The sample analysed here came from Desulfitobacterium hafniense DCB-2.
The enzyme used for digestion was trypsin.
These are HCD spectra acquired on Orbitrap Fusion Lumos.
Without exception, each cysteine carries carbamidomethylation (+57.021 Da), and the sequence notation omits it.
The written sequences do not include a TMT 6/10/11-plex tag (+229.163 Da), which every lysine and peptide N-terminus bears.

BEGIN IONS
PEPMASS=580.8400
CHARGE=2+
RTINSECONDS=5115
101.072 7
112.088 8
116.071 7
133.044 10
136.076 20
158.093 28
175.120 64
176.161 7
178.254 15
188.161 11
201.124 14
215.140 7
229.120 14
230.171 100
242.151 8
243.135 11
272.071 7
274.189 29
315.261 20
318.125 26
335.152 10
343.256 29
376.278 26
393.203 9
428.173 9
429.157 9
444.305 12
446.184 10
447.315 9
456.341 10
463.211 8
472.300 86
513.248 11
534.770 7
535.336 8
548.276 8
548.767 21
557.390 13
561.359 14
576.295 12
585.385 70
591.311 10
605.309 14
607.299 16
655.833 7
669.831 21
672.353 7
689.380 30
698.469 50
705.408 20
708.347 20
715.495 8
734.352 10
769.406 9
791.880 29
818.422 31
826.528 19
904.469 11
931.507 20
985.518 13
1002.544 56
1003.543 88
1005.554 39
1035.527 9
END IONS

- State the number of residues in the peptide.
  Peptide length = 7 residues.

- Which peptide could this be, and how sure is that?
  LEILQCR
P(correct): 99%
Alternatives: none in contention

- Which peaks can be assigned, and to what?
    101.072 imm Q
  112.088 imm R-NH3
  133.044 imm C(cam)
  158.093 y1-NH3
  175.120 y1
  230.171 tag ion
  315.261 a1
  318.125 y2-NH3
  335.152 y2
  343.256 b1
  444.305 a2
  446.184 y3-NH3
  463.211 y3
  472.300 b2
  557.390 a3
  576.295 y4
  585.385 b3
  672.353 y5-NH3
  689.380 y5
  698.469 b4
  818.422 y6
  826.528 b5

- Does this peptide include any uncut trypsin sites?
  None.

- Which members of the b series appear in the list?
  b1, b2, b3, b4 and b5.